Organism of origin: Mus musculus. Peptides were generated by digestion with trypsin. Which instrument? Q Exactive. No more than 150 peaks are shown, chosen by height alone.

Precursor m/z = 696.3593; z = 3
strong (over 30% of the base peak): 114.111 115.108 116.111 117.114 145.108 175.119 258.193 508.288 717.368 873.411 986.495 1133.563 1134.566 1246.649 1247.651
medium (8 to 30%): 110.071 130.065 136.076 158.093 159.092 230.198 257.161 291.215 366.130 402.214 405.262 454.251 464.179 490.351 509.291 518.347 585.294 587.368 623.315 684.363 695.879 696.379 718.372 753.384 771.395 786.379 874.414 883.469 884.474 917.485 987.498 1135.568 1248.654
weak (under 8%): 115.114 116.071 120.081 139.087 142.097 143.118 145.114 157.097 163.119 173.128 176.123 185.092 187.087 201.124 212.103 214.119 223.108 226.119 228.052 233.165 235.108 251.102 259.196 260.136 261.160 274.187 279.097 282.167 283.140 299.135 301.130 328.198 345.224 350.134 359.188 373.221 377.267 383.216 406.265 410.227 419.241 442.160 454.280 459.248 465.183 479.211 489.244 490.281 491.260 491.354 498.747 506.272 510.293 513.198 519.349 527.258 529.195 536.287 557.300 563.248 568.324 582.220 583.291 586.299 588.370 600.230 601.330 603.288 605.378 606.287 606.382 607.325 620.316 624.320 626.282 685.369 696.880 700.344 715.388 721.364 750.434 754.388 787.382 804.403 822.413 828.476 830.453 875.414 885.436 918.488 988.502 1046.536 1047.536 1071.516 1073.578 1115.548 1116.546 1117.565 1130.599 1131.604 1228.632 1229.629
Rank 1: [iTRAQ4plex]-HTAMVSWGGVSIPNSPFR, 0.99
Modified residues: an iTRAQ 4-plex tag on the N-terminus | Calculated monoisotopic mass: 2086.0540 Da | Source protein: Filamin-A (Flna, Q8BTM8) | Taxon: Mus musculus | Precursor neutral mass: 2086.056 Da | Order not fixed by the main ion series: P16-F17
Peak labels: [(110.071, "imm H"), (114.111, "reporter ion"), (115.108, "reporter ion"), (115.114, "reporter ion"), (116.111, "reporter ion"), (117.114, "reporter ion"), (120.081, "imm F"), (145.108, "cleaved tag"), (158.093, "y1-NH3"), (159.092, "imm W"), (175.119, "y1"), (176.123, "y1 M+1"), (214.119, "int. GGV"), (282.167, "b1"), (299.135, "int. PNS"), (301.130, "int. WGG"), (359.188, "y6++"), (383.216, "b2"), (402.214, "y3-NH3"), (419.241, "y3"), (454.251, "b3"), (459.248, "y8++"), (489.244, "y4-NH3"), (498.747, "b8-H2O++"), (506.272, "y4"), (527.258, "b9-H2O++"), (557.300, "a4"), (585.294, "b4"), (586.299, "b4 M+1"), (603.288, "y5-NH3"), (620.316, "y5"), (684.363, "b5"), (685.369, "b5 M+1"), (700.344, "y6-NH3"), (717.368, "y6"), (718.372, "y6 M+1"), (753.384, "b6-H2O"), (754.388, "b6-H2O M+1"), (771.395, "b6"), (830.453, "y7"), (917.485, "y8"), (918.488, "y8 M+1"), (1071.516, "b9"), (1073.578, "y10"), (1130.599, "y11"), (1131.604, "y11 M+1")]